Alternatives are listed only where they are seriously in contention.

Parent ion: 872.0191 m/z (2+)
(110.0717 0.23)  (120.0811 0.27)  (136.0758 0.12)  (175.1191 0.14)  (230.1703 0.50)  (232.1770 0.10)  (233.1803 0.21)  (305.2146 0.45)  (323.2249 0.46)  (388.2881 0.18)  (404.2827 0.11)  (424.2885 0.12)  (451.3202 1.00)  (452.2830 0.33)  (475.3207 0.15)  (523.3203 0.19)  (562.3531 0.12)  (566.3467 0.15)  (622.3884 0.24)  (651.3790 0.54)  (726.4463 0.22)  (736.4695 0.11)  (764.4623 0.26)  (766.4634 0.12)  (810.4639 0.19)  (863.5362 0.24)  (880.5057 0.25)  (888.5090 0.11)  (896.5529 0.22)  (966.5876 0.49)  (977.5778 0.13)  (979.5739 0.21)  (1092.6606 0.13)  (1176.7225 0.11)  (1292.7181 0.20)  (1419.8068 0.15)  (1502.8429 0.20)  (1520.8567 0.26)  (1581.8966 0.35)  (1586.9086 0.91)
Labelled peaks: [(451.3202, "y1"), (566.3467, "y2"), (766.4634, "y4"), (880.5057, "y5"), (979.5739, "y6"), (1092.6606, "y7"), (452.2830, "b1"), (523.3203, "b2"), (651.3790, "b3"), (764.4623, "b4"), (863.5362, "b5"), (977.5778, "b6"), (1292.7181, "b9"), (424.2885, "a1"), (736.4695, "a4"), (120.0811, "imm(F)"), (305.2146, "whole tag")]
Top candidate: (tmtpro)-FAQIVNSLDK(tmtpro)
ID confidence: 99%
Modifications: a TMTpro tag on the N-terminus and a TMTpro tag on K10 | Calculated mass: 1742.0224 Da | Error: +0.7 ppm | Backbone bonds with an ion: 8 of 9 | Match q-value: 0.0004 | Organism: Python bivittatus

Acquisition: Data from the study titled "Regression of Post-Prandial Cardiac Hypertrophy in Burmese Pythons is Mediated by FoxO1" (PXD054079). Source organism: Python bivittatus. Recorded for this sample: material: heart ventricle tissue; mixed: pooled feeding timepoints (TMT multiplex). Digestion protease: trypsin. The spectra were recorded on Q Exactive HF-X. Fragment m/z values are singly charged equivalents where a charge could be assigned, and as recorded otherwise.